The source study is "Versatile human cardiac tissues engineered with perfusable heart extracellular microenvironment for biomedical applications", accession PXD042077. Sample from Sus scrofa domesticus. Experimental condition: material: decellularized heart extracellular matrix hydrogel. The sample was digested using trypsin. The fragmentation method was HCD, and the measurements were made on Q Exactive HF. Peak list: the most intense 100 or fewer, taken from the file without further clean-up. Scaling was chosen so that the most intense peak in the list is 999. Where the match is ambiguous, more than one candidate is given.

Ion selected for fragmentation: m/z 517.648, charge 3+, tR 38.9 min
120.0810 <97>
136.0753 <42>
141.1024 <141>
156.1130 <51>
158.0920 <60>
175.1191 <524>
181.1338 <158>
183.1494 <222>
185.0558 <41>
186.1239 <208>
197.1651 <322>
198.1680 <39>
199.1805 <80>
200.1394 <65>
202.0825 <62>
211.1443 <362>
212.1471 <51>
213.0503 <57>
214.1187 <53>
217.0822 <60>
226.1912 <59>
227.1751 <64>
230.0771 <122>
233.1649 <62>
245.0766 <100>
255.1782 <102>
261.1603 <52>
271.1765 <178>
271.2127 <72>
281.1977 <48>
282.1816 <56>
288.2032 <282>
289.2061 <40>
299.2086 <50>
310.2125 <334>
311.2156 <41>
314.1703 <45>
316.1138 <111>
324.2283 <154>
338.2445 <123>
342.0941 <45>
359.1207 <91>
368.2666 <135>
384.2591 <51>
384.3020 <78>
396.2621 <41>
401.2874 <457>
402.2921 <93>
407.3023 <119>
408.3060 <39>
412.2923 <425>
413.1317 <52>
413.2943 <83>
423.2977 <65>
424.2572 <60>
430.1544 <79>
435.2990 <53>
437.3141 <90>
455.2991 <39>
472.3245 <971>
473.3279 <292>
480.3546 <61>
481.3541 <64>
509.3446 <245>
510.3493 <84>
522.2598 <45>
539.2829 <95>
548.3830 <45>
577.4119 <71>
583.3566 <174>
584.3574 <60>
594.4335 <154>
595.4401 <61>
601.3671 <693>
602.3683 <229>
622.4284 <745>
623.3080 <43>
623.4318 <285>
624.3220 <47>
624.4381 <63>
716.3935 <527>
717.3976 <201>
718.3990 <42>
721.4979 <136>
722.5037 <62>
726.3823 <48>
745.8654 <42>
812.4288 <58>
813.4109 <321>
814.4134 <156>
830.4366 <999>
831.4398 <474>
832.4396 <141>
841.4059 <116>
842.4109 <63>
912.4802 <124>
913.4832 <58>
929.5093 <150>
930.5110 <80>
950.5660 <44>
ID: (cam)-KLLPLVNDEALIR
Estimated probability: 0.90
Competing matches: -
PTMs: carbamidomethylation on the N-terminus
Monoisotopic mass: 1549.9192 Da
Matched intensity: 84%
Annotated peaks: 830.4366 = y7; 472.3245 = y4; 622.4284 = b5; 601.3671 = y5; 716.3935 = y6; 175.1191 = y1; 831.4398 = y7 iso1; 401.2874 = y3; 412.2923 = b3; 211.1443 = internal LP; 310.2125 = internal PLV; 813.4109 = y7-NH3; 473.3279 = y4 iso1; 623.4318 = b5 iso1; 288.2032 = y2; 509.3446 = b4; 602.3683 = y5 iso1; 183.1494 = internal LP-CO; 186.1239 = b1; 717.3976 = y6 iso1; 271.1765 = y2-NH3; 583.3566 = y5-H2O; 814.4134 = y7-NH3 iso1; 324.2283 = internal LLP; 594.4335 = a5; 929.5093 = y8; 832.4396 = y7 iso2; 141.1024 = b2-H2O++; 721.4979 = b6; 912.4802 = y8-NH3; 230.0771 = internal ND; 316.1138 = internal DEA; 255.1782 = b4++; 245.0766 = internal DE; 539.2829 = internal PLVND; 402.2921 = y3 iso1; 359.1207 = internal NDE; 437.3141 = internal LLPL; 510.3493 = b4 iso1; 413.2943 = b3 iso1; 199.1805 = internal LL-CO; 930.5110 = y8 iso1; 430.1544 = internal NDEA; 271.2127 = a2; 423.2977 = internal LPLV; 227.1751 = internal LL; 624.4381 = b5 iso2; 722.5037 = b6 iso1; 202.0825 = internal ND-CO; 595.4401 = a5 iso1; 584.3574 = y5-H2O iso1; 424.2572 = internal PLVN; 217.0822 = internal DE-CO; 158.0920 = y1-NH3; 812.4288 = y7-H2O; 913.4832 = y8-NH3 iso1; 282.1816 = b2-NH3; 214.1187 = internal VN; 384.2591 = y3-NH3; 212.1471 = internal LP iso1; 299.2086 = b2; 281.1977 = b2-H2O; 314.1703 = internal EAL; 950.5660 = b8; 718.3990 = y6 iso2; 311.2156 = internal PLV iso1; 289.2061 = y2 iso1; 455.2991 = y4-NH3